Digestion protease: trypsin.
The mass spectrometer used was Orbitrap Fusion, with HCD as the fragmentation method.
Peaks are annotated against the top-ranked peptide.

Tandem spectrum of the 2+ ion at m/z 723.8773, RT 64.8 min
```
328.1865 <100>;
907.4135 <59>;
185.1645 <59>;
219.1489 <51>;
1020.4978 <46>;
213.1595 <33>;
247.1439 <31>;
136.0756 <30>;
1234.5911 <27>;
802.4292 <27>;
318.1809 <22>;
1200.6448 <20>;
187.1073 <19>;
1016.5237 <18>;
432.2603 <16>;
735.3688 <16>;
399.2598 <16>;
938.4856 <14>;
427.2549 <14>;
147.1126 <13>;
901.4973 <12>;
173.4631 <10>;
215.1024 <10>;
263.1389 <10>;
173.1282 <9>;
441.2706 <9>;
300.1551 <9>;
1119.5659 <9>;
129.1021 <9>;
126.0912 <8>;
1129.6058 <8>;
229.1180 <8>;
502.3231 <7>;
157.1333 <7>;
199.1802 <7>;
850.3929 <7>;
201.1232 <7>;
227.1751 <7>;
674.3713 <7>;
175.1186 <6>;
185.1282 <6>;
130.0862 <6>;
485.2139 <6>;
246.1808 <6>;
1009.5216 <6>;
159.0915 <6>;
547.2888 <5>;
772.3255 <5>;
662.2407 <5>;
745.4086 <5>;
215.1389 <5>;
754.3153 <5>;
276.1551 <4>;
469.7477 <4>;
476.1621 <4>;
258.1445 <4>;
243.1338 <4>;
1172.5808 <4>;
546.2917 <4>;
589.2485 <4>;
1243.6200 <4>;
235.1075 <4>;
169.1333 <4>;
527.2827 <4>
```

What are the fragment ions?
147.1126 [y1 +K]; 246.1808 [y2 +V]; 432.2603 [y3 +W]; 547.2888 [y4 +D]; 735.3688 [y6 +ST]; 850.3929 [y7 +D]; 907.4135 [y8 +G]; 1020.4978 [y9 +L]; 1119.5659 [y10 +V]; 1234.5911 [y11 +D]; 213.1595 [b2 +VL]; 328.1865 [b3 +D]; 427.2549 [b4 +V]; 129.1021 [y1-H2O]; 130.0862 [y1-NH3]; 185.1645 [a2]; 399.2598 [a4]; 187.1073 [int. DV-CO]; 201.1232 [int. LD-CO]; 215.1024 [int. DV]; 229.1180 [int. LD]; 441.2706 [int. LDVL]; 159.0915 [immonium W]

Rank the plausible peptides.
VLDVLGDSTDWVK (confident)

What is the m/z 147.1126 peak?
Assignment for m/z 147.1126: y1, i.e. the last residue (K), charge 1+.

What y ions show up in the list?
y1, y2, y3, y4, y6, y7, y8, y9, y10 and y11.

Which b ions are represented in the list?
b2, b3 and b4.

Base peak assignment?
m/z 328.1865 is identified as b3, representing the first 3 residues (VLD), charge 1+.